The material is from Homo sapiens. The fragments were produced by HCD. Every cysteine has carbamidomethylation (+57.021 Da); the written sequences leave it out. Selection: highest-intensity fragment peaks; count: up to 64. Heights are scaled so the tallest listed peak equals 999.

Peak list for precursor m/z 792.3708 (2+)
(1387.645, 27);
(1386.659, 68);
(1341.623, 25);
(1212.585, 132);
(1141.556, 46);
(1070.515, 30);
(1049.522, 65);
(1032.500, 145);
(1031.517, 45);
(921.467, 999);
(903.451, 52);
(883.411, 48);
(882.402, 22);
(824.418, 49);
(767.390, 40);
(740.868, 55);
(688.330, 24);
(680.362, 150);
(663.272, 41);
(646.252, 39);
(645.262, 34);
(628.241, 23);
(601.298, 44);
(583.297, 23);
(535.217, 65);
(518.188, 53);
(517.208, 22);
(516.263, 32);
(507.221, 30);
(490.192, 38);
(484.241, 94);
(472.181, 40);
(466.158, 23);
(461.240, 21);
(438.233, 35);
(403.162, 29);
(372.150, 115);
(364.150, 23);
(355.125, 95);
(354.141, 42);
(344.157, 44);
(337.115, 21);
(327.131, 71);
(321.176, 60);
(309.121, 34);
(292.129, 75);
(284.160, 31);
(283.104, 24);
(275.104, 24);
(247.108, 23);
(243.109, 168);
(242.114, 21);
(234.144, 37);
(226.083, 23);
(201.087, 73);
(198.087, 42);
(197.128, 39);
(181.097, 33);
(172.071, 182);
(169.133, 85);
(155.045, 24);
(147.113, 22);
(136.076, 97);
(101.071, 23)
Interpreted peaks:
147.113  y1 +K
234.144  y2 +S
321.176  y3 +S
484.241  y4 +Y
680.362  y6 +PV
767.390  y7 +S
824.418  y8 +G
921.467  y9 +P
461.240  y9^2+
1049.522  y10 +Q
1212.585  y11 +Y
1341.623  y12 +E
172.071  b2 +GN
243.109  b3 +A
372.150  b4 +E
535.217  b5 +Y
663.272  b6 +Q
903.451  y9-H2O
1031.517  y10-H2O
1032.500  y10-NH3
516.263  y10-H2O^2+
155.045  b2-NH3
226.083  b3-NH3
354.141  b4-H2O
355.125  b4-NH3
517.208  b5-H2O
518.188  b5-NH3
645.262  b6-H2O
646.252  b6-NH3
344.157  a4
507.221  a5
169.133  int(PV-CO)
197.128  int(PV)
201.087  int(AE)
242.114  int(PGS)
284.160  int(SPV)
292.129  int(YQ)
364.150  int(AEY)
438.233  int(PGSPV)
601.298  int(PGSPVY)
101.071  imm. Q
136.076  imm. Y
Candidate: GNAEYQPGSPVYSSK
ID confidence: confident, 99%
Could also be: nothing close
PTMs: none
Elemental formula: C69H102N18O25
Theoretical neutral mass: 1582.7264 Da
Error: +0.4 ppm
Share of listed intensity explained: 82%
Protein: Mucin-2 (MUC2, Q02817)
Observed mass: 1582.727 Da
Order not shown by the fragments: G1-N2, P10-V11